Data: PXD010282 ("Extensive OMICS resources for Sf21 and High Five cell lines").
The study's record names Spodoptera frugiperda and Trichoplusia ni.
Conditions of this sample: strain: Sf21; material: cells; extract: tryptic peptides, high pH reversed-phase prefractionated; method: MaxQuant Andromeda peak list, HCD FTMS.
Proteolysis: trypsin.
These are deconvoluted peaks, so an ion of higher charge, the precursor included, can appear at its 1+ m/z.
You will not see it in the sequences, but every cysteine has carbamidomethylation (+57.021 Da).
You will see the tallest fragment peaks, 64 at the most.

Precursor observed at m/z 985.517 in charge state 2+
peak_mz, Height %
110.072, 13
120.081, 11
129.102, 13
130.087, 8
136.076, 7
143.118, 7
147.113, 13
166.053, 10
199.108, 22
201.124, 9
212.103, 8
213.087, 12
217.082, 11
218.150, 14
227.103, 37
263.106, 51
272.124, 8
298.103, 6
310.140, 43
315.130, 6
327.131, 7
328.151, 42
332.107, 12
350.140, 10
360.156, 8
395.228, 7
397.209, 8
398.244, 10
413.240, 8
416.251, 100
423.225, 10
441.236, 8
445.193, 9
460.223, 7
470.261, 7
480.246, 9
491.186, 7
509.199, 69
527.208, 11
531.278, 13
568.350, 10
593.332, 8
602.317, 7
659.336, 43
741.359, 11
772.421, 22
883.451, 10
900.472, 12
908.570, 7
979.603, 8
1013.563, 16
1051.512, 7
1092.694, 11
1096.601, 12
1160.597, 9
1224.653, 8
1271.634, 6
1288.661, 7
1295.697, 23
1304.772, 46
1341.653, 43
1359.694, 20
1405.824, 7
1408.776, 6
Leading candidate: GLPETIAQM[+15.9949]LQIGADPTAK
Estimated confidence: 0.99
Not ruled out: nothing close
Elemental formula: C85H144N22O29S | Share of listed intensity explained: 50% | Bonds covered: 13 of 18 | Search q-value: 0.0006 | Observed mass: 1969.019 Da | Residues whose order the peaks leave open: G1-E4, T5-I6, P16-T17
Assigned peaks: 129.102 [y(1)-H2O], 130.087 [y(1)-NH3], 143.118 [a(2)], 147.113 [y(1)], 201.124 [y(2)-NH3], 218.150 [y(2)], 310.140 [int PET-H2O], 328.151 [int PET], 397.209 [b(4)], 398.244 [y(4)-H2O], 416.251 [y(4)], 441.236 [int LPET], 460.223 [int IAQM[+15.9949]], 480.246 [b(5)-H2O], 531.278 [y(5)], 593.332 [b(6)-H2O], 602.317 [y(6)], 659.336 [y(7)], 772.421 [y(8)], 883.451 [y(9)-NH3], 900.472 [y(9)], 1013.563 [y(10)], 1096.601 [y(11)-CH4SO], 1160.597 [y(11)], 1224.653 [y(12)-CH4SO], 1271.634 [y(12)-NH3], 1288.661 [y(12)], 1295.697 [y(13)-CH4SO], 1359.694 [y(13)], 1408.776 [y(14)-CH4SO]